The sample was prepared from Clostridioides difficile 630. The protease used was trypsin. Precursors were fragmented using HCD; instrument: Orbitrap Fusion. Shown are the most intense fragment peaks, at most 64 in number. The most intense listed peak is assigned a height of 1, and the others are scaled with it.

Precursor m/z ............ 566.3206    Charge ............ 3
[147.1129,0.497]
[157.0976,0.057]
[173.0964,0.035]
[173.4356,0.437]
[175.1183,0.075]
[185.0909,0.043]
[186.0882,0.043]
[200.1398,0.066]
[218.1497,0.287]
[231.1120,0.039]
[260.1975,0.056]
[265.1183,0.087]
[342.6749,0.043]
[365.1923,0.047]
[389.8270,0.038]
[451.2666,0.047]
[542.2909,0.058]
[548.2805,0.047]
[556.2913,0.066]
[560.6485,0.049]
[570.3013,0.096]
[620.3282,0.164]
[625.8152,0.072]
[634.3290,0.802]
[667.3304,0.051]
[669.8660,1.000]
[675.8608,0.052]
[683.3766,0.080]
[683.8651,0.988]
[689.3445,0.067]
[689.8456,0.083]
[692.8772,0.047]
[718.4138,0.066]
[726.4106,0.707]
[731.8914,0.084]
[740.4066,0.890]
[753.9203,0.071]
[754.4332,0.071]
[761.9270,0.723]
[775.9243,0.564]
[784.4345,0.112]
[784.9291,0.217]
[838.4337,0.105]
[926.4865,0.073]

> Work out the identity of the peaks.
147.1129: y1; 218.1497: y2; 157.0976: b2; 342.6749: b6++; 570.3013: b10++; 634.3290: b11++; 683.8651: b12++; 740.4066: b13++; 775.9243: b14++; 200.1398: y2-H2O; 761.9270: y13-H2O++; 625.8152: b11-NH3++; 731.8914: b13-NH3++; 560.6485: precursor-NH3+++; 186.0882: int GQ

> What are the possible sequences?
- GVQRNEIERGQVLAK	0.99

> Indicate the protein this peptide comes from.
Elongation factor Tu (tuf1, Q18CE4), residues 284 to 298.

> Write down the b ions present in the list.
b2, b6, b10, b11, b12, b13 and b14.